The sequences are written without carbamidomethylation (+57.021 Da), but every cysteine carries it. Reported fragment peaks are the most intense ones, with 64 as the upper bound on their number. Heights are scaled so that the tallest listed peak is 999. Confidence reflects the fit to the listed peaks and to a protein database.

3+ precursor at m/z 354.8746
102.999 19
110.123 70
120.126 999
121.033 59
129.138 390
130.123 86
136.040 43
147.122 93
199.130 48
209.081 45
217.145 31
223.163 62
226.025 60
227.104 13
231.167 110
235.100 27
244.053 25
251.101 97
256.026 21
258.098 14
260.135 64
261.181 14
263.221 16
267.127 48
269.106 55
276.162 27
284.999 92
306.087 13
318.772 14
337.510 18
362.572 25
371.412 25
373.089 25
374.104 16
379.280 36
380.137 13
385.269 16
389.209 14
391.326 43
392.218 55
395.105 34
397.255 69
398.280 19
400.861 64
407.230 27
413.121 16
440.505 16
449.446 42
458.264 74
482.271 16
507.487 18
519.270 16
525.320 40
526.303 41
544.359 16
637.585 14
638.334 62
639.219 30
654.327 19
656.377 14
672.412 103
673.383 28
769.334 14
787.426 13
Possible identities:
1. FDKFKHLK (prob. 90%)
Mods: none | Precursor error: -0.2 ppm | Observed mass: 1061.602 Da
What each peak is: y3 2+ (199.13), a2 (235.10), y3 (397.26), y7 2+ (458.26), y5 (672.41)

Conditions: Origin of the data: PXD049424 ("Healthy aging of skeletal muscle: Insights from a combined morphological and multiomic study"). The sample was obtained from Homo sapiens. Sample conditions: material: skeletal muscle biopsy; clinical group: healthy (no neuromuscular disorder); extract: whole tissue protein lysate, tryptic digest. Peptides were generated by digestion with trypsin. Instrument used: Orbitrap Fusion Lumos. Fragmentation used: HCD.